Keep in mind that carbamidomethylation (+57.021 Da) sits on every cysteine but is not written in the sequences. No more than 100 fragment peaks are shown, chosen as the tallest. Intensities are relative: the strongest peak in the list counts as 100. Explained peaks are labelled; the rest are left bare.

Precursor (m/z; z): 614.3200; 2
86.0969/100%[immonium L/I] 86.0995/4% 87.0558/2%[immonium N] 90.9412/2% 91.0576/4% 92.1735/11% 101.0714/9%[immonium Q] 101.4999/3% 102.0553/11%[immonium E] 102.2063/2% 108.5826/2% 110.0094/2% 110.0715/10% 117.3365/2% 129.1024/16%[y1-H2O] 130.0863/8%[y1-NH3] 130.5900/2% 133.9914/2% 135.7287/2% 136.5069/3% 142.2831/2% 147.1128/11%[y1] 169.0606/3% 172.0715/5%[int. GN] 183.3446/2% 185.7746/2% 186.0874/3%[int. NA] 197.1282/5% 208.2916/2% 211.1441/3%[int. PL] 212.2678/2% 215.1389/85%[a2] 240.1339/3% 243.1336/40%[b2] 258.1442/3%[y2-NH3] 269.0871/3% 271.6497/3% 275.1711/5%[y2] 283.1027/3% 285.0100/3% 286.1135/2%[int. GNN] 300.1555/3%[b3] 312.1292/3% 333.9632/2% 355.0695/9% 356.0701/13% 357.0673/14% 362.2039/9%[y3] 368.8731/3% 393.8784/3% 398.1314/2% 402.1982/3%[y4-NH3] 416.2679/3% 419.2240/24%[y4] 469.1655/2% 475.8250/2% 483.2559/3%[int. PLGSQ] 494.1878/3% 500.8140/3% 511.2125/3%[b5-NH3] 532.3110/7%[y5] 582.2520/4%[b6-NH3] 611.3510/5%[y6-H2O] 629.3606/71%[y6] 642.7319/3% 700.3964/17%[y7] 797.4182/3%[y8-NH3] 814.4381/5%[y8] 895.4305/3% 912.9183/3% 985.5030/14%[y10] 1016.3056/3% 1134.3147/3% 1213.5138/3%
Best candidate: LEGNNAPLGSQK
Confidence: almost certain, 99%
Mods: none
Elemental formula: C51H86N16O19
Theoretical neutral mass: 1226.6255 Da
Mass error: -0.1 ppm
Intensity explained: 74%
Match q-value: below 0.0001
Source protein: Succinate--CoA ligase [ADP-forming] subunit beta (sucC, B6EHV6)
Position in protein: 349-360
Taxon: Aliivibrio salmonicida
Observed mass: 1226.625 Da
Residues the ladder does not order: L1-E2

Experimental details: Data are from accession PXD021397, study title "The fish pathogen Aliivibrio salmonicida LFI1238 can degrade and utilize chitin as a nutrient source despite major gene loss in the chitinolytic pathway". Organism(s): Aliivibrio salmonicida LFI1238. Conditions of this sample: strain: LFI1238; medium: minimal medium with 1% beta-chitin as sole carbon source; time: mid-exponential phase. Cleavage enzyme: trypsin. Fragmentation: HCD; instrument: Q Exactive.